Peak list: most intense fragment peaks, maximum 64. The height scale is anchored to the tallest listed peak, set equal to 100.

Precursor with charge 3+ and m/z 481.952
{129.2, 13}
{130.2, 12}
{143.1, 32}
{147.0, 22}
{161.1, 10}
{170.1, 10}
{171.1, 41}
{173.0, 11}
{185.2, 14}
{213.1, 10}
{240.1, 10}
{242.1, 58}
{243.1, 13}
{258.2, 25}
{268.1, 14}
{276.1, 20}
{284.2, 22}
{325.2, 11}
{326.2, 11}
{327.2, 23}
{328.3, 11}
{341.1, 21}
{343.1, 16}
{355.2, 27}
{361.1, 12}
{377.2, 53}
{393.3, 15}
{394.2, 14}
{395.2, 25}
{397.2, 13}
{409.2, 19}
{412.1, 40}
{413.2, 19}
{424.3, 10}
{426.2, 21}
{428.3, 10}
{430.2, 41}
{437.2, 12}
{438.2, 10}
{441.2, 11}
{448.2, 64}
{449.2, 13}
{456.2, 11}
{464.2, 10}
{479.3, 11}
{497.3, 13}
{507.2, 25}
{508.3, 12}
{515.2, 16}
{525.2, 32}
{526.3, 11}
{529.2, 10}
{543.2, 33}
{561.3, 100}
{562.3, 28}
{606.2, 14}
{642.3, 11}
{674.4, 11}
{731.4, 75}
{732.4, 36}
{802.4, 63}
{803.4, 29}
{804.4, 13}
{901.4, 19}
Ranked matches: {"STALGLVAGILATEK": 0.99}
Modifications: none
Calculated monoisotopic mass: 1442.8344 Da
Share of listed intensity explained: 54%
Bonds covered: 10 of 14
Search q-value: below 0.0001
Protein's organism: Trichodesmium erythraeum
Observed mass: 1442.834 Da
Residues the ladder does not order: S1-G5
Ion assignments: 147.0 [y1]; 161.1 [a2]; 242.1 [b3-H2O]; 276.1 [y2]; 377.2 [y3]; 412.1 [b5-H2O]; 430.2 [b5]; 448.2 [y4]; 449.2 [y4 13C]; 515.2 [a6]; 525.2 [b6-H2O or b12-H2O 2+]; 543.2 [b6]; 561.3 [y5]; 562.3 [y5 13C]; 642.3 [b7]; 674.4 [y6]; 731.4 [y7]; 732.4 [y7 13C]; 802.4 [y8]; 803.4 [y8 13C]; 901.4 [y9]

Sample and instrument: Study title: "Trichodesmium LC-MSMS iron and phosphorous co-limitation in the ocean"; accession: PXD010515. Species: Trichodesmium erythraeum IMS101. The peptides come from proteins digested with trypsin. Acquisition was done on Orbitrap Fusion. Expect fragment mass errors of up to 0.5 m/z.